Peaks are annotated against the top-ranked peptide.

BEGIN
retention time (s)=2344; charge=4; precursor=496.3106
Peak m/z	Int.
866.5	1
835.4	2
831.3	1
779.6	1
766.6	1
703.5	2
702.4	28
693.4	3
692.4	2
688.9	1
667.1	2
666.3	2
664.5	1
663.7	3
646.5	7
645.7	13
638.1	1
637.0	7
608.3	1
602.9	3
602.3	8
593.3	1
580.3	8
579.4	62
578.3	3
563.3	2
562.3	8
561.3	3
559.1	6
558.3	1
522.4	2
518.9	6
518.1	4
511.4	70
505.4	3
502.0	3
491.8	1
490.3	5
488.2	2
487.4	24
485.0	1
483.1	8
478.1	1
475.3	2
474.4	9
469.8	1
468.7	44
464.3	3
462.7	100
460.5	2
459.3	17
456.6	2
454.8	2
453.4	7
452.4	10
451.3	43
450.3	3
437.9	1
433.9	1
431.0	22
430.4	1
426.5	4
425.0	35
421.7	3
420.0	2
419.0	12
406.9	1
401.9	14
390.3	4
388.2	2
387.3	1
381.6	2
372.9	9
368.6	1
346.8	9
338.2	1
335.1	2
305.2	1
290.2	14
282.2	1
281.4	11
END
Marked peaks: {"451.3": "y1 +K(+304.21)", "579.4": "y2 +Q", "290.2": "y2(2+)", "692.4": "y3 +L", "346.8": "y3(2+)", "390.3": "y4(2+) +S", "490.3": "y6(2+) +LS", "559.1": "b4(2+)", "372.9": "b4(3+)", "602.3": "b5(2+) +S", "401.9": "b5(3+)", "645.7": "b6(2+) +S", "431.0": "b6(3+)", "702.4": "b7(2+) +L", "468.7": "b7(3+)", "511.4": "b8(3+) +Q", "562.3": "y2-NH3", "452.4": "y1 isotope", "563.3": "y2-NH3 isotope", "580.3": "y2 isotope"}
Match: (+304.21)-HK(+304.21)ELSSLQK(+304.21) - firm, 99%
Mods: a TMTpro tag on the N-terminus, a TMTpro tag on K2 and a TMTpro tag on K9 | Molecular formula: C70[13C]21H155N17[15N]6O24 | Monoisotopic mass: 1981.2142 Da | Mass error: -0.5 ppm | Explained intensity: 53% | Bonds covered: 6 of 8 | Protein: Centrosomal protein of 44 kDa (CEP44, Q9C0F1) | Position in protein: 120-128

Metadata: The sample was taken from Homo sapiens. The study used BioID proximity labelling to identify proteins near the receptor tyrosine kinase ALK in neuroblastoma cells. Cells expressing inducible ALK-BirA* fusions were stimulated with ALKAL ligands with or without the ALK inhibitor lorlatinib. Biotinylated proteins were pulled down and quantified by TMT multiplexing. Conditions of this sample: strain: neuroblastoma cell line expressing inducible ALK-BirA*; material: cells; extract: streptavidin pull-down of biotinylated proteins. The enzyme used for digestion was trypsin. Spectra were recorded on Orbitrap Fusion Lumos using CID fragmentation. Expect fragment mass errors of up to 0.5 m/z.